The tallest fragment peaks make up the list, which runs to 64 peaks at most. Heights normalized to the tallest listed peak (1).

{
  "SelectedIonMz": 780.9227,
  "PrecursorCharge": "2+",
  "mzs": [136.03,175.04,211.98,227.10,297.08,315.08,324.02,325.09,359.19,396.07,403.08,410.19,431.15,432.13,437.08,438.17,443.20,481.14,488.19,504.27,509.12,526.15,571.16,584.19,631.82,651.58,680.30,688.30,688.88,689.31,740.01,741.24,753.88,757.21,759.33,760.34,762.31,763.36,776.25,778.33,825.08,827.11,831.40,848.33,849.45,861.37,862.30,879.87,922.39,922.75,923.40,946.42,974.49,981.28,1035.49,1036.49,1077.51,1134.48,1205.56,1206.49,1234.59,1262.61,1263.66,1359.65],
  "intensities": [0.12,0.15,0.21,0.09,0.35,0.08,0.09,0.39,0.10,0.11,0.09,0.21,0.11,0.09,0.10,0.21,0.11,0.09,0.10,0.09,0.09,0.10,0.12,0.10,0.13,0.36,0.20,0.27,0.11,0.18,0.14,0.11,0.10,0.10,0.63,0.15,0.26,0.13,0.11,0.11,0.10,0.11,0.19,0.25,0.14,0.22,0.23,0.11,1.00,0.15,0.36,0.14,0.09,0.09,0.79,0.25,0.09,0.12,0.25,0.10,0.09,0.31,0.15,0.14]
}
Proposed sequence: SNPGGLLYASIEIAR
Reliability: 99%
Lower-ranked matches: none found
Chemical formula: C69H113N19O22
Calculated monoisotopic mass: 1559.8308 Da
Share of listed intensity explained: 43%
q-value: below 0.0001
Protein's organism: Trichodesmium erythraeum
Measured neutral mass: 1559.831 Da
Order not shown by the fragments: S1-N2, G5-L6, S10-I11, I13-A14
Ions assigned: 136.03 -> imm(Y), 175.04 -> y1, 359.19 -> y3, 396.07 -> b5-NH3, 488.19 -> y4, 509.12 -> b6-NH3, 526.15 -> b6, 631.82 -> y12++, 680.30 -> y13++, 688.30 -> y6, 759.33 -> y7, 760.34 -> y7 isotope, 922.39 -> y8, 1035.49 -> y9, 1036.49 -> y9 isotope, 1205.56 -> y11, 1206.49 -> y11 isotope, 1262.61 -> y12, 1263.66 -> y12 isotope, 1359.65 -> y13

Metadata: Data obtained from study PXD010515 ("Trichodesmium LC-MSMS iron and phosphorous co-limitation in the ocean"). Sample source (organism): Trichodesmium erythraeum IMS101. Proteins were cut into peptides with trypsin. Run on Orbitrap Fusion. Fragment tolerance: 0.5 m/z.